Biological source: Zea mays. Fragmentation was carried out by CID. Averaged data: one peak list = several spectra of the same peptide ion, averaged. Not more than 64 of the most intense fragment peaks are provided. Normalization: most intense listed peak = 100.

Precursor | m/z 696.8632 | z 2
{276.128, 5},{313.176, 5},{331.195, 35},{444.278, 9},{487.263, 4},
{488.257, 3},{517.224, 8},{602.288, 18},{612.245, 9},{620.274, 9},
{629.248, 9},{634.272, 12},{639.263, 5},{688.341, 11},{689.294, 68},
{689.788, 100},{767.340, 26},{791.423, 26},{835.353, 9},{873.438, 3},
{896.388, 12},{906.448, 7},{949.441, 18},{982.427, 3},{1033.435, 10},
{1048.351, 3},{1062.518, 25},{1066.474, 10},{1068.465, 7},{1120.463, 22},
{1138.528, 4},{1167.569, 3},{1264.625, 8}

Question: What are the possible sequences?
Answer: KVVC(+57.02)DPSYLPSK (0.99)

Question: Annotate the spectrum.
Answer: 331.195: y3 | 444.278: y4 | 487.263: b4 | 602.288: b5 | 688.341: precursor-NH3++ | 791.423: y7 | 906.448: y8 | 949.441: b8 | 1062.518: b9 | 1066.474: y9 | 1264.625: y11

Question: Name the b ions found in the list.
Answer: b4, b5, b8 and b9.